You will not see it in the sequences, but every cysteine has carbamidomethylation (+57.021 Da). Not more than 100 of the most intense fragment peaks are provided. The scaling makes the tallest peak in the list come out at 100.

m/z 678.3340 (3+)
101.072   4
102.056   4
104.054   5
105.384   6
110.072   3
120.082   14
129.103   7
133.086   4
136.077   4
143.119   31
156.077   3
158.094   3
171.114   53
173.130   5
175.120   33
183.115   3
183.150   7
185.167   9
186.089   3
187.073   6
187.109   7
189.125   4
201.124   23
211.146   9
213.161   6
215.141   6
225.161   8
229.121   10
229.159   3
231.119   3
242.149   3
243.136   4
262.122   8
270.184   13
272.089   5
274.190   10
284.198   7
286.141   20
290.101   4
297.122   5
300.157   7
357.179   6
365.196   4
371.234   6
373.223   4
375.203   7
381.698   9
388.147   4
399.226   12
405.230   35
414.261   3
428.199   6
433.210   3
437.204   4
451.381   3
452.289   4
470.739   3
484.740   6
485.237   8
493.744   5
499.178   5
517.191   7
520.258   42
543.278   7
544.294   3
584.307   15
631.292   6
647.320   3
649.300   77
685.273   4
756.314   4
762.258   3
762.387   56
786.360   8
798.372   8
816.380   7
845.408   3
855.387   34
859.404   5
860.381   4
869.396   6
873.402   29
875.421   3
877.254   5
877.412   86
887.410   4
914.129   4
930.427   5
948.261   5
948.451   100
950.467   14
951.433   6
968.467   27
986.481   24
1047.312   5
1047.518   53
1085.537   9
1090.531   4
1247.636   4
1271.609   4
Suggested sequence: VAVEGQSDSIVADIEDMVR
Conf.: 99%
Elemental formula: C84H141N23O33S; Explained intensity: 77%; Bond coverage: 15 of 18; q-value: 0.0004; Measured neutral mass: 2031.980 Da
Peak assignments: 948.45 y8+; 877.41 y7+; 649.30 y5+; 762.39 y6+; 1047.52 y9+; 171.11 b2+; 520.26 y4+; 405.23 y3+; 855.39 b9-H2O+; 175.12 y1+; 143.12 a2+; 873.40 b9+; 968.47 b10-H2O+; 986.48 b10+; 201.12 internal SI; 286.14 internal VEG; 584.31 b6+; 270.18 b3+; 399.23 b4+; 229.12 internal VE; 274.19 y2+; 381.70 y6++; 185.17 internal IV-CO; 786.36 b8+; 300.16 internal AVE; 284.20 internal IVA; 213.16 internal IV; 187.07 internal EG; 631.29 y5-H2O+; 357.18 internal AVEG; 215.14 internal IE-CO; 272.09 internal SDS-H2O; 859.40 y7-H2O+; 173.13 internal SI-CO; 104.05 immonium M; 860.38 y7-NH3+; 1271.61 b13+; 290.10 internal SDS; 388.15 internal GQSD; 243.14 internal IE; 102.06 immonium E; 1247.64 y11+; 101.07 immonium Q; 845.41 a9+; 158.09 y1-NH3+; 231.12 internal MV; 183.12 internal SI-H2O; 186.09 internal GQ

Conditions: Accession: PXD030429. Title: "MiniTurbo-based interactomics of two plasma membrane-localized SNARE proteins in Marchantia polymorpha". Sample species: Marchantia polymorpha. The peptides come from proteins digested with trypsin. Instrument used: Q Exactive. Fragmentation used: HCD.